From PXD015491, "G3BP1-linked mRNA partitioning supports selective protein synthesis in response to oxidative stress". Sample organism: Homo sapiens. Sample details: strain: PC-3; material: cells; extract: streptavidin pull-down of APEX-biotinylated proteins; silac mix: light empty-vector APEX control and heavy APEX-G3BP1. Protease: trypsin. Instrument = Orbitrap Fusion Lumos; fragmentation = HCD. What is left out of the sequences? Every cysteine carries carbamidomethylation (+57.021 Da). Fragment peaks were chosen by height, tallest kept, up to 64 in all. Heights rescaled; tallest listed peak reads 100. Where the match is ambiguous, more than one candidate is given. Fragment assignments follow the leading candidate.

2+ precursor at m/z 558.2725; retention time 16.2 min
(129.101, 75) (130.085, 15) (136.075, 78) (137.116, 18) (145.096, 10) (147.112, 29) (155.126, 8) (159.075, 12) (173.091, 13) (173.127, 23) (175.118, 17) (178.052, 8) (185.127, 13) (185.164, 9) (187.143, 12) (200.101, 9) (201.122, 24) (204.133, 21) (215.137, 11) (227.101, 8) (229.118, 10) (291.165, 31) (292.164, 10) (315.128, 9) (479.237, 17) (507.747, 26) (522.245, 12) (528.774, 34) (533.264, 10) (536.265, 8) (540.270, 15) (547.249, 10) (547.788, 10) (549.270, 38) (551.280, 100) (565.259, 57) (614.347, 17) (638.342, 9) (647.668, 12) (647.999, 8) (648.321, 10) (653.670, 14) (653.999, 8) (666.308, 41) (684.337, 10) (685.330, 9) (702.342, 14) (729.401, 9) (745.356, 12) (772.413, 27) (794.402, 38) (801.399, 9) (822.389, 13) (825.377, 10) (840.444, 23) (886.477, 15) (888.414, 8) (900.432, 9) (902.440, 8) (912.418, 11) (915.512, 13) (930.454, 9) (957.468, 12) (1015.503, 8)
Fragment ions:
y5+: 551.280
imm. Y: 136.075
y1-H2O+: 129.101
b5+: 565.259
y6+: 666.308
y7+: 794.402
p-H2O++: 549.270
y3+: 291.165
y1+: 147.112
y9++: 507.747
y2+: 204.133
y8++: 479.237
y1-NH3+: 130.085
b2+: 159.075
y8+: 957.468
b8+: 912.418
internal-YK: 292.164
y5-H2O+: 533.264
b7+: 825.377
b5-H2O+: 547.249
Assignment: TGYKDPYSGK
Probability correct: 99%
Other candidates: none
Chemical formula: C50H74N12O17
Bond coverage: 8 of 9
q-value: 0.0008
Specificity: one end was not made by the enzyme
Residues the ladder does not order: P6-Y7